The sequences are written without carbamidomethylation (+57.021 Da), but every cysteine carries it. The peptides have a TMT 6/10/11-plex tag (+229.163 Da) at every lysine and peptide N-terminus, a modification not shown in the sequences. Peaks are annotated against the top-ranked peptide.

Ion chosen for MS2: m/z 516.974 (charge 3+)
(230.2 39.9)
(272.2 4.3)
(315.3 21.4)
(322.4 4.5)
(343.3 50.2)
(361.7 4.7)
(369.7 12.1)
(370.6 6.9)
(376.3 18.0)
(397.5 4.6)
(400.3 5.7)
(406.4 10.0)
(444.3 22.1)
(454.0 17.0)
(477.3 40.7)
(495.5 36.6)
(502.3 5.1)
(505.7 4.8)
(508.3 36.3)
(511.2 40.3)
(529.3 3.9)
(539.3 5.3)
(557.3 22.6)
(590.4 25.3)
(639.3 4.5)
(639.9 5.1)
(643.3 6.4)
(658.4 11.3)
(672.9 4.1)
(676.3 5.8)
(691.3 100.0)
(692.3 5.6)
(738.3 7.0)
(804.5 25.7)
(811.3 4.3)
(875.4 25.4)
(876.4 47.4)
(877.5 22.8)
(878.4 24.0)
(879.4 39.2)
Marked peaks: 272.2 y2, 369.7 y6^2+, 406.4 b6^2+, 454.0 y8^2+, 495.5 y9-H2O^2+ or y4-H2O, 511.2 parent-H2O^3+, 643.3 b4, 738.3 y6
Suggested sequence: ALQTPAPQQIPR
How sure: 0.90
Close rivals: none close
Theoretical neutral mass: 1547.8987 Da; Bond coverage: 3 of 11; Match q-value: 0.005; Protein's organism: Mus musculus; Residues the ladder does not order: A1-T4, P5-A6, P7-I10, P11-R12

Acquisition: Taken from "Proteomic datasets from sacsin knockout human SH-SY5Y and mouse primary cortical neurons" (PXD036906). The specimen is from Mus musculus. The proteins had been digested by trypsin. Fragmentation: CID. Fragment m/z values are accurate only to about 0.5.